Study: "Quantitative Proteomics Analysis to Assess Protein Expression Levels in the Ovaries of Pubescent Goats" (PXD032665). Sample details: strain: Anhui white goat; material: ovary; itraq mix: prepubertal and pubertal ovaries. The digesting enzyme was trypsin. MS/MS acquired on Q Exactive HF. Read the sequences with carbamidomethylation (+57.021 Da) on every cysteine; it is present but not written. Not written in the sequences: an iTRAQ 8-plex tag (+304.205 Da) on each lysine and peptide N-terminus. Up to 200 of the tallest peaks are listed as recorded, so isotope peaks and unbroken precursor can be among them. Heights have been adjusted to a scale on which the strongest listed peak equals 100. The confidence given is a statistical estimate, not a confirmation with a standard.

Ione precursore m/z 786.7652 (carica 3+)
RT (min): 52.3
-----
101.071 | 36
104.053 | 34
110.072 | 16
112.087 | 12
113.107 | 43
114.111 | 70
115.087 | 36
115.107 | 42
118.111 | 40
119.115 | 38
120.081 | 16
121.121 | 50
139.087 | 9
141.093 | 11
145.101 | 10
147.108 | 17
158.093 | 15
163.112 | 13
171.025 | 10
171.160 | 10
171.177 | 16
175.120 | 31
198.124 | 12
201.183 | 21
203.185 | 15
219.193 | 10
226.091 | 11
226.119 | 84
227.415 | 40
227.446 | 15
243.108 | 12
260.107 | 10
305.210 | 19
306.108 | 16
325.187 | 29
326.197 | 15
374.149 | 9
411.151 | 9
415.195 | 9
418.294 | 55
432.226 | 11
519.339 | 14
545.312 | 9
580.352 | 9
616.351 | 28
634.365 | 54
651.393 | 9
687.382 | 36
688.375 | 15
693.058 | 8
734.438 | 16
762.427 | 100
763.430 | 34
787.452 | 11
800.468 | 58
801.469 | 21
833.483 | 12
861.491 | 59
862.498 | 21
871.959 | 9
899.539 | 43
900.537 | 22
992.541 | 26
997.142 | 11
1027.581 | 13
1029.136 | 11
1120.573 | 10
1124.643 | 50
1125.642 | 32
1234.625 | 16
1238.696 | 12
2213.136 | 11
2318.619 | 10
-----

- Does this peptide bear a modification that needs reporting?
  No modification to report.

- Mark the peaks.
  [(175.120, "y1"), (432.226, "y3"), (545.312, "y4"), (616.351, "y5"), (687.382, "y6"), (800.468, "y7"), (899.539, "y8"), (1027.581, "y9"), (1124.643, "y10"), (1238.696, "y11"), (418.294, "b1"), (519.339, "b2"), (634.365, "b3"), (762.427, "b4"), (861.491, "b5"), (992.541, "b6"), (1234.625, "b8"), (158.093, "y1-NH3"), (415.195, "y3-NH3"), (734.438, "a4"), (198.124, "internal-PQ-CO"), (226.119, "internal-PQ"), (243.108, "internal-QN"), (260.107, "internal-MQ"), (325.187, "internal-PQV"), (374.149, "internal-MQN"), (101.071, "Q immonium"), (104.053, "M immonium"), (112.087, "R-NH3 immonium"), (113.107, "tag reporter"), (114.111, "tag reporter"), (115.107, "tag reporter"), (118.111, "tag reporter"), (119.115, "tag reporter"), (121.121, "tag reporter"), (763.430, "b4 isotope"), (801.469, "y7 isotope"), (862.498, "b5 isotope"), (900.537, "y8 isotope"), (1125.642, "y10 isotope")]

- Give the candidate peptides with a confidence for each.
  LTDQVMQNPQVLAALQER (prob. 0.99)